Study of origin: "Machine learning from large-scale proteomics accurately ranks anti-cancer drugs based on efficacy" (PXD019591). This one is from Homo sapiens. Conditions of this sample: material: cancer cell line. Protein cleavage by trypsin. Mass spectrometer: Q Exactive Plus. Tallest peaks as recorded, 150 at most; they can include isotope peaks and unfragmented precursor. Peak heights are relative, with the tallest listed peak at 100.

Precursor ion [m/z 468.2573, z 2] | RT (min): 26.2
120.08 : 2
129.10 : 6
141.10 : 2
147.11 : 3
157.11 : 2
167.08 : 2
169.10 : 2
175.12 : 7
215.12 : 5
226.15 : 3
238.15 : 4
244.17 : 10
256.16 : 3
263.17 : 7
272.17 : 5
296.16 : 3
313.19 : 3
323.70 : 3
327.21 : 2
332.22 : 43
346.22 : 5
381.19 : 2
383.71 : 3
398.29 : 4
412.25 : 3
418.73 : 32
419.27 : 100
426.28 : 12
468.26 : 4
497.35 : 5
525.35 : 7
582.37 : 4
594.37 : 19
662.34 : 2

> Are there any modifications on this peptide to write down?
Yes, it carries phosphorylation on S6.

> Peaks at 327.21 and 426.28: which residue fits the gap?
They sit 99.07 apart, and that matches valine (V) (residue mass 99.07).

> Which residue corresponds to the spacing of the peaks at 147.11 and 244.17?
The two peaks differ by 97.06; this matches proline (P), residue mass 97.05.

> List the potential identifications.
RAVVVS(ph)PK
Confidence in the match: 99%

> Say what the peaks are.
419.27 precursor-H3PO4²⁺; 594.37 b6-H3PO4; 426.28 b4; 244.17 y2; 525.35 b5; 129.10 y1-H2O; 497.35 a5; 346.22 b7-H3PO4²⁺; 398.29 a4; 468.26 precursor²⁺; 147.11 y1; 412.25 y4-H3PO4; 256.16 y5-H3PO4²⁺; 313.19 y3-H3PO4; 226.15 y2-H2O; 327.21 b3

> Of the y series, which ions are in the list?
y1 and y2.

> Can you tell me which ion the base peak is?
Peak at m/z 419.27, assigned precursor-H3PO4²⁺: the whole peptide after loss of phosphoric acid.

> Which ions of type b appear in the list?
b3, b4 and b5.

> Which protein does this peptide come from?
Cyclin-K (CCNK, O75909), residues 335 to 342.